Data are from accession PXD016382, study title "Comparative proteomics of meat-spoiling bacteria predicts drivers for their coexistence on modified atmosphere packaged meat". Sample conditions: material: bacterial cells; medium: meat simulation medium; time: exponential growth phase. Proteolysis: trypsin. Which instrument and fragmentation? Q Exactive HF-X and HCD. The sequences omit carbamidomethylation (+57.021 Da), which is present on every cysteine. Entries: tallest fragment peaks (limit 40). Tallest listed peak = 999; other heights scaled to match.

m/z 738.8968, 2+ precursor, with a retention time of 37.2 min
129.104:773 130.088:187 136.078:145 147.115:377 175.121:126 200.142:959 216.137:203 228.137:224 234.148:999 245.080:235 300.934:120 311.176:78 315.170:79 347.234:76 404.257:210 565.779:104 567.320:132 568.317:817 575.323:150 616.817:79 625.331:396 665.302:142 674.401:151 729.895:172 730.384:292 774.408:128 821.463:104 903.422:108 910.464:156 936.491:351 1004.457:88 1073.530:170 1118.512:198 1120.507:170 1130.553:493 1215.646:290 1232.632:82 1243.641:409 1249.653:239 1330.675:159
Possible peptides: {"NIPRPNSMYGISK": 0.99}
Molecular formula: C64H105N19O19S | Bonds covered: 6 of 12 | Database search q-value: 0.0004 | Protein's organism: Carnobacterium divergens | Residues the ladder does not order: N1-I2, P3-M8
Fragment matches: y1-H2O 129.10, y1-NH3 130.09, Imm-Y 136.08, y1 147.12, a2 200.14, y2-H2O 216.14, b2 228.14, y2 234.15, y3 347.23, y4 404.26, b10(2+) 565.78, y5 567.32, y11-NH3(2+) 616.82, y11(2+) 625.33, parent-H2O(2+) 729.90, parent-NH3(2+) 730.38, b8 910.46, b9 1073.53, b10 1130.55, a11 1215.65, y11-NH3 1232.63, b11 1243.64, y11 1249.65, b12 1330.68